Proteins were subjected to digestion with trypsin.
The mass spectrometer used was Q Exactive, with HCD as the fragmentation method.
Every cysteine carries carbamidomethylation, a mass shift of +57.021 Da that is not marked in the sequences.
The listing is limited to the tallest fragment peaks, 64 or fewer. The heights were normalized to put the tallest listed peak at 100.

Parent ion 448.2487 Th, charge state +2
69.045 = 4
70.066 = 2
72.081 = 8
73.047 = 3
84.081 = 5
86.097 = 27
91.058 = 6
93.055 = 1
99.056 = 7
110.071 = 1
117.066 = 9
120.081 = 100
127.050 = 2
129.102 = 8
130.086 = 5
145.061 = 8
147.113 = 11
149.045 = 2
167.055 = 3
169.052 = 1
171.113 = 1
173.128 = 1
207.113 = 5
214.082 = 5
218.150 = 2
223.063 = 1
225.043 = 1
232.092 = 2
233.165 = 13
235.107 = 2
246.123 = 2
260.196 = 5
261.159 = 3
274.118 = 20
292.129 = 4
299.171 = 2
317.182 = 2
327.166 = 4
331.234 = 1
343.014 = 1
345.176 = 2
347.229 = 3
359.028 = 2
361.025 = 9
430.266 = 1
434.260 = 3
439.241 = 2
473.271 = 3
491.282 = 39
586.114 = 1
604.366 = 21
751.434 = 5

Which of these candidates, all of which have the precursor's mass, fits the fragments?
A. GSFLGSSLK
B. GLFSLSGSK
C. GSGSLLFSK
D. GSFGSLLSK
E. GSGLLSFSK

(A)

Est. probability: 0.99
Fragment assignments: immonium K-17 (84.081), immonium L/I (86.097), a2 (117.066), immonium F (120.081), b2-18 (127.050), y1-18 (129.102), y1-17 (130.086), b2 (145.061), y1 (147.113), int(LG) (171.113), int(SF-28) (207.113), int(GSS-18) (214.082), int(GSS) (232.092), int(FL-28) (233.165), int(SF) (235.107), y2 (260.196), int(FL) (261.159), b3-18 (274.118), b3 (292.129), int(LGSS) (345.176), y3 (347.229), y4 (434.260), p-18(2+) (439.241), y5-18 (473.271), y5 (491.282), y6 (604.366), y7 (751.434)